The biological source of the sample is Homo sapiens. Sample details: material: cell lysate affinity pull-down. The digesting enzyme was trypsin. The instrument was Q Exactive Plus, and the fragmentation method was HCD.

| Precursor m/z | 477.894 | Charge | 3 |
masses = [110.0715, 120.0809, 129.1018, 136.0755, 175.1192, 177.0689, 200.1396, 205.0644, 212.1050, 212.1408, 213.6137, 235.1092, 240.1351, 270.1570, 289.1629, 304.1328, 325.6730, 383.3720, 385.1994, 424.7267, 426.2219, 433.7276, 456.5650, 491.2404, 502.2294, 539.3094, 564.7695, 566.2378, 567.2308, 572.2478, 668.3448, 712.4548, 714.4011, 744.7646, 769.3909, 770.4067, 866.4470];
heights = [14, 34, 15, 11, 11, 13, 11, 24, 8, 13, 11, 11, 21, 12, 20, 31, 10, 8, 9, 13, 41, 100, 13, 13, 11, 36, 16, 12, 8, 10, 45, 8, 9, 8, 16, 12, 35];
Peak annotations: 175.1192 is y1 +R, 289.1629 is y2 +N, 426.2219 is y3 +H, 213.6137 is y3²⁺, 539.3094 is y4 +I, 270.1570 is y4²⁺, 668.3448 is y5 +E, 769.3909 is y6 +T, 385.1994 is y6²⁺, 866.4470 is y7 +P, 433.7276 is y7²⁺, 491.2404 is y8²⁺ +D, 564.7695 is y9²⁺ +F, 205.0644 is b2 +M[Oxidation]G, 304.1328 is b3 +V, 566.2378 is b5 +FD, 325.6730 is y5-H2O²⁺, 424.7267 is y7-H2O²⁺, 240.1351 is b3-CH4SO, 502.2294 is b5-CH4SO, 177.0689 is a2, 456.5650 is prec-CH4SO³⁺, 110.0715 is imm(H), 120.0809 is imm(F)
Suggested sequence: M[Oxidation]GVFDPTEIHNR
Confidence: secure
Alternative assignments: -
Modifications: oxidation on M1 | Theoretical neutral mass: 1430.6612 Da | Share of listed intensity explained: 81% | Cleavages seen: 10 of 11 | Neutral mass: 1430.660 Da | Termini: one end was not made by the enzyme